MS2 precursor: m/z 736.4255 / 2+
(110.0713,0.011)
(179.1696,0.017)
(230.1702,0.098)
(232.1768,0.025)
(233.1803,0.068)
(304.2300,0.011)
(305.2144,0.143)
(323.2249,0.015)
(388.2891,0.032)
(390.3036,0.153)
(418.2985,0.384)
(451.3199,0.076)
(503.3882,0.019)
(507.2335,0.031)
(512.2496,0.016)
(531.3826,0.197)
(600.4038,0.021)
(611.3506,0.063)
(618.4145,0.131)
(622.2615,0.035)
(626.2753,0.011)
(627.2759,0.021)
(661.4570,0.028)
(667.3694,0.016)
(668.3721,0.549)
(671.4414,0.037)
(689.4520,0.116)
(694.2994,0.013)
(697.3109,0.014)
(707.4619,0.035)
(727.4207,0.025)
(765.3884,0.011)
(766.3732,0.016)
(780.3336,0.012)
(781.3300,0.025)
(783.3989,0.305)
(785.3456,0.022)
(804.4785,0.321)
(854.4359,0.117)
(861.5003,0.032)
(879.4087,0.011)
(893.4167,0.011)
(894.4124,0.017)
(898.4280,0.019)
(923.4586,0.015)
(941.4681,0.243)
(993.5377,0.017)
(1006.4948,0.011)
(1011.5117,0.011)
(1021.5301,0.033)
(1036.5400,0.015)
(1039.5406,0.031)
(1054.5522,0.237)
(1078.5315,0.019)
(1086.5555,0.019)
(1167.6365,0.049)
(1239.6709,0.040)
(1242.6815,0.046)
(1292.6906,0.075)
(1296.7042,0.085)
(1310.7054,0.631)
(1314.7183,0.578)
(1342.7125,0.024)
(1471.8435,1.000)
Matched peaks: y1 451.3199 | y4 854.4359 | y5 941.4681 | y6 1054.5522 | b1 418.2985 | b2 531.3826 | b3 618.4145 | b6 1021.5301 | y5-H2O 923.4586 | y6-H2O 1036.5400 | b3-H2O 600.4038 | a1 390.3036 | a2 503.3882 | a6 993.5377 | precursor-H2O++ 727.4207 | precursor 1471.8435 | intact tag 305.2144
Candidate sequences:
* [TMTpro]-ILSDC[Carbamidomethyl]QK[TMTpro] | 50%
* [TMTpro]-ILSDQC[Carbamidomethyl]K[TMTpro] | 25%
These differ by one swap of neighbours.
Measured neutral mass: 1470.836 Da

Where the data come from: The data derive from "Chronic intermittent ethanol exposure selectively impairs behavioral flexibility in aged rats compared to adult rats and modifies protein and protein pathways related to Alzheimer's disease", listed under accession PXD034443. This sample is of Rattus norvegicus origin. Recorded for this sample: material: hippocampus; time: aged (70 weeks old at start); tmt mix: ethanol gavage and water gavage rats; fraction: 9. Peptides were produced with trypsin as the protease. Run on Q Exactive HF.